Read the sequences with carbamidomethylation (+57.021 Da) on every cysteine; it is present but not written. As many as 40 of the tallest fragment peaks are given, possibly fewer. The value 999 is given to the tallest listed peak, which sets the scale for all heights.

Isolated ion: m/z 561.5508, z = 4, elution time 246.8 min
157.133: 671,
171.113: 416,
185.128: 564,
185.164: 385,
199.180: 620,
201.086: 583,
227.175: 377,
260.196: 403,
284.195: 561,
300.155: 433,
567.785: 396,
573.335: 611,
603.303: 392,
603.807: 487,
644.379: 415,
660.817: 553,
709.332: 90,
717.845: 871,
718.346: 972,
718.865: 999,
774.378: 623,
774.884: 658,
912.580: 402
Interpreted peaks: y2 +LK (260.196) | y9 2+ (567.785) | y10 2+ +A (603.303) | y11 2+ +D (660.817) | y12 2+ +N (717.845) | y13 2+ +L (774.378) | b2 +GL (171.113) | b3 +L (284.195) | y12-NH3 2+ (709.332) | int(AEV) (300.155) | y10 2+ isotope (603.807) | y12 2+ isotope (718.346) | y13 2+ isotope (774.884)
Assignment: GLLLAEVLNDAGEHWDLHLK
ID confidence: fairly confident, 90%
Modifications: none | Formula: C102H159N27O30 | Calculated mass: 2242.1746 Da | Matched intensity: 55% | Backbone bonds with an ion: 8 of 19 | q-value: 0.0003 | Protein: Protein nucleotidyltransferase YdiU (ydiU, Q88CW2) | Taxon: Pseudomonas putida | Observed mass: 2242.174 Da | Order not fixed by the main ion series: G1-L2, L4-V7, G12-H18, L19-K20

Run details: Taxonomy: Pseudomonas putida KT2440. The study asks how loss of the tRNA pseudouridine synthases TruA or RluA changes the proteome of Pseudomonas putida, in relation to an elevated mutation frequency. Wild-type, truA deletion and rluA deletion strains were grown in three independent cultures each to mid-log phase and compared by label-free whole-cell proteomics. The sample: strain: PaW85 (KT2440 isogenic); material: whole cells; genotype: truA deletion; medium: M9 glucose + casamino acids; time: mid-log phase. Proteins were cut into peptides with trypsin. Instrument | LTQ Orbitrap XL.